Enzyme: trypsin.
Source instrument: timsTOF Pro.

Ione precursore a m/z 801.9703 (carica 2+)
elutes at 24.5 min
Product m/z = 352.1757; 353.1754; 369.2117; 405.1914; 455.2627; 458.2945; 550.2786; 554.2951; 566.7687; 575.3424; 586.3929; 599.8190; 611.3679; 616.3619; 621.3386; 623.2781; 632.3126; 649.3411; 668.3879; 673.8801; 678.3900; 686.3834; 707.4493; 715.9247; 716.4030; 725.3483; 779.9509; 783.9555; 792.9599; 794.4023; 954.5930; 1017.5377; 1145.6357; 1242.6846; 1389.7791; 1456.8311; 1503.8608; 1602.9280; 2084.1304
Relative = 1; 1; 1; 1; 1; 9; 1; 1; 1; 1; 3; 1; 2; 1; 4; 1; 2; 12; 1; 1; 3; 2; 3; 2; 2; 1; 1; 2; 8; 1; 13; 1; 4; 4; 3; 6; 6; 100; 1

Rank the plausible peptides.
1. VLGNAGHPASIKPITK - 0.99

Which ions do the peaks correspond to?
y4 at 458.2945, y5 at 586.3929, y9 at 954.5930, y15 at 1503.8608, b5 at 455.2627, b7 at 649.3411, b11 at 1017.5377, b12 at 1145.6357, b13 at 1242.6846, b14 2+ at 678.3900, b15 at 1456.8311, b7-NH3 at 632.3126, prec-H2O 2+ at 792.9599, prec at 1602.9280, int PASI at 369.2117